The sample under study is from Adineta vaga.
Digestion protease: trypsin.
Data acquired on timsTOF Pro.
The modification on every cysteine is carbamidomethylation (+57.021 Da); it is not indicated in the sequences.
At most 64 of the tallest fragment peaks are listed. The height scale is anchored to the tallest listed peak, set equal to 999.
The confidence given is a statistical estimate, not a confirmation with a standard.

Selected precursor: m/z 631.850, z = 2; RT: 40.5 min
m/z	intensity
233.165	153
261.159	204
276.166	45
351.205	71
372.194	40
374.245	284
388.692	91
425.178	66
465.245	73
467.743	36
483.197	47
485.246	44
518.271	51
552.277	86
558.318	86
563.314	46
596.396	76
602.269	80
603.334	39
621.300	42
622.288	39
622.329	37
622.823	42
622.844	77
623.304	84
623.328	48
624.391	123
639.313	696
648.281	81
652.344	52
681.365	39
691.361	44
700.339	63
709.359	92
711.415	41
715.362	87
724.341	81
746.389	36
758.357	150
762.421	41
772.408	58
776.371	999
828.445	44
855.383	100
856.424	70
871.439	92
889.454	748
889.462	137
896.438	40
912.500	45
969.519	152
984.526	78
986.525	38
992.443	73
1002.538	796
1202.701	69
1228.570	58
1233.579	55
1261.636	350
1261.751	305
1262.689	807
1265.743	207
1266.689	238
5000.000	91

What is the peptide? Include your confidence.
FILLHSSNGFK
Posterior probability: 99%

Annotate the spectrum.
233.165 a2
261.159 b2
351.205 y3
374.245 b3
388.692 y7^2+
465.245 y4
552.277 y5
558.318 y10^2+
596.396 a5
621.300 y6-H2O
622.288 y6-NH3
622.844 parent-H2O^2+
623.328 parent-NH3^2+
624.391 b5
639.313 y6
711.415 b6
758.357 y7-H2O
776.371 y7
871.439 y8-H2O
889.454 y8
912.500 b8
969.519 b9
984.526 y9-H2O
1002.538 y9
1262.689 parent

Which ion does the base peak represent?
The peak at m/z 776.371 is y7: the last 7 residues (HSSNGFK), charge 1+.

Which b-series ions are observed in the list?
b2, b3, b5, b6, b8 and b9.

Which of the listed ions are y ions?
y3, y4, y5, y6, y7, y8, y9 and y10.

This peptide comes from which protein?
Protein pelota homolog (EDS130_LOCUS16930, A0A814JVV9, Adineta ricciae), residues 242 to 252 (other genes whose proteins hold it: 8).